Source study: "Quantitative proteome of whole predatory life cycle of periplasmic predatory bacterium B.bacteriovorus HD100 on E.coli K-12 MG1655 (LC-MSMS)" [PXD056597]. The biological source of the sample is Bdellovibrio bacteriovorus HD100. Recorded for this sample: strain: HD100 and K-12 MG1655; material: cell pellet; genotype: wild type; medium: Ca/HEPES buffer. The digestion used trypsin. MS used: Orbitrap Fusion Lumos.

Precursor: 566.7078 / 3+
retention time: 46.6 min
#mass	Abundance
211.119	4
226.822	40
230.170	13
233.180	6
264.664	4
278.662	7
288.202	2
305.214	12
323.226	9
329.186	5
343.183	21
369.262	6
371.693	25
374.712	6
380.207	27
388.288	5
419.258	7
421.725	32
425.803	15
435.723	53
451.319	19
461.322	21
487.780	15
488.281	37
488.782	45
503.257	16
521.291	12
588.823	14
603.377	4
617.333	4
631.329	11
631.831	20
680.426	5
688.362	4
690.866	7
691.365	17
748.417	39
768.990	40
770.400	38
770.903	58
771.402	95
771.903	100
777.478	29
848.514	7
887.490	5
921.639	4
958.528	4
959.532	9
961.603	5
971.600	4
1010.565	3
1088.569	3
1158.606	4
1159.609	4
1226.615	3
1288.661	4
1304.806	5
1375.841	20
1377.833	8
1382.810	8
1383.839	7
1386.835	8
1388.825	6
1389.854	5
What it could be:
- [TMTpro]-K[TMTpro]LAPTQK[TMTpro] (0.90)
Molecular formula: C59[13C]21H139N13[15N]6O19; Precursor mass error: -0.3 ppm; Organism: Bdellovibrio bacteriovorus; Observed mass: 1697.102 Da
What each peak is: 305.21 (whole tag) | 369.26 (b1²⁺) | 425.80 (b2²⁺) | 451.32 (y1) | 461.32 (b3²⁺) | 680.43 (y3) | 777.48 (y4) | 848.51 (y5) | 921.64 (b3) | 961.60 (y6)